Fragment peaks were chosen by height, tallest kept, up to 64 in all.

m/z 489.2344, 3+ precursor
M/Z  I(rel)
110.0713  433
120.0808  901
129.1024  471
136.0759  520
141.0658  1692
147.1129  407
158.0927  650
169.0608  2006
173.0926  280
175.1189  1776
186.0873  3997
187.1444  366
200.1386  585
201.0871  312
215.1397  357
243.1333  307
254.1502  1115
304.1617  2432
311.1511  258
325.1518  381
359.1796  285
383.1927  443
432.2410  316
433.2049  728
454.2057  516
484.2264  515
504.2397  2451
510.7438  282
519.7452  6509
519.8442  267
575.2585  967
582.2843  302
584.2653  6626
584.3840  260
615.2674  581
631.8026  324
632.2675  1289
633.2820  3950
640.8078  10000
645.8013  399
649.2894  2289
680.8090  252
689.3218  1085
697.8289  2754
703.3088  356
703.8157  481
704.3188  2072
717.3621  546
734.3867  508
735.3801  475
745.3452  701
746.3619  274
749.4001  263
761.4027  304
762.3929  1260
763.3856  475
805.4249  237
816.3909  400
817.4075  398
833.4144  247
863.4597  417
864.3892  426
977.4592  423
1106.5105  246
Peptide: unassigned
Precursor neutral mass: 1464.681 Da

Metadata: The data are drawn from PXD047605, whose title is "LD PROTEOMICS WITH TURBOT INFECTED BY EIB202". Sample organism: Scophthalmus maximus. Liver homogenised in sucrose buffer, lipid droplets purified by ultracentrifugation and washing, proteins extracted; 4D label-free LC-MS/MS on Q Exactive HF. The sample: material: liver lipid droplets; time: 48 hours post-injection; treatment: PBS injection (control). The protease used was trypsin. Instrument: Q Exactive HF (fragmentation by HCD).